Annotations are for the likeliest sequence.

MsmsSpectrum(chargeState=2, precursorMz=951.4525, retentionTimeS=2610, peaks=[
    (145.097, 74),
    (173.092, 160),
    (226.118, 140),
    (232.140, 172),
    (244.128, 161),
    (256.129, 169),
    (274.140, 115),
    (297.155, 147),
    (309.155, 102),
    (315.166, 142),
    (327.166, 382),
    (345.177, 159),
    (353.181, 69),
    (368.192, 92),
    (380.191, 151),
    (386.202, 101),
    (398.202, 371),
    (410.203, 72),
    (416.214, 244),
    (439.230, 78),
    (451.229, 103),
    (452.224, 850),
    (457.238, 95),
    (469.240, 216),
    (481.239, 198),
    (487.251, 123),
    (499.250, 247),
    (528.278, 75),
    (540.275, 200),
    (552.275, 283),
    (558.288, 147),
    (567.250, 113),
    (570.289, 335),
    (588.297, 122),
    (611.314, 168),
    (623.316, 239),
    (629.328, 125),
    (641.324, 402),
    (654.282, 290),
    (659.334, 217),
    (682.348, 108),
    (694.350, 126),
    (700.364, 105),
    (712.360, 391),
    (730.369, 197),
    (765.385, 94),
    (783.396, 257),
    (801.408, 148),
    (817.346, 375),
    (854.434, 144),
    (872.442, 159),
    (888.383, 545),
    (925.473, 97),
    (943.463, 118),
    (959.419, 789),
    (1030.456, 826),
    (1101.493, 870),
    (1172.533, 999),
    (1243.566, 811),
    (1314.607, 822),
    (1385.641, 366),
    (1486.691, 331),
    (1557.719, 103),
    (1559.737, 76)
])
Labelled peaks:
232.140  y2 +GR
452.224  y4 +GY
567.250  y5 +D
654.282  y6 +S
817.346  y7 +Y
888.383  y8 +A
959.419  y9 +A
1030.456  y10 +A
1101.493  y11 +A
1172.533  y12 +A
1243.566  y13 +A
1314.607  y14 +A
1385.641  y15 +A
1486.691  y16 +T
1557.719  y17 +A
173.092  b2 +TA
274.140  b3 +T
345.177  b4 +A
416.214  b5 +A
588.297  b7 +TA
659.334  b8 +A
730.369  b9 +A
801.408  b10 +A
872.442  b11 +A
256.129  b3-H2O
327.166  b4-H2O
398.202  b5-H2O
499.250  b6-H2O
570.289  b7-H2O
641.324  b8-H2O
712.360  b9-H2O
783.396  b10-H2O
854.434  b11-H2O
925.473  b12-H2O
145.097  a2
226.118  int(ATA-H2O)
244.128  int(ATA)
315.166  int(ATAA)
Plausible peptides:
#1 TATAATAAAAAAAAYSDGYGR (99%)
Calculated mass: 1900.8915 Da
Cleavages seen: 17 of 20
Protein's organism: Homo sapiens
Order not shown by the fragments: T1-A2, G18-Y19, G20-R21

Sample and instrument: Source species: Homo sapiens. Fragmentation: HCD.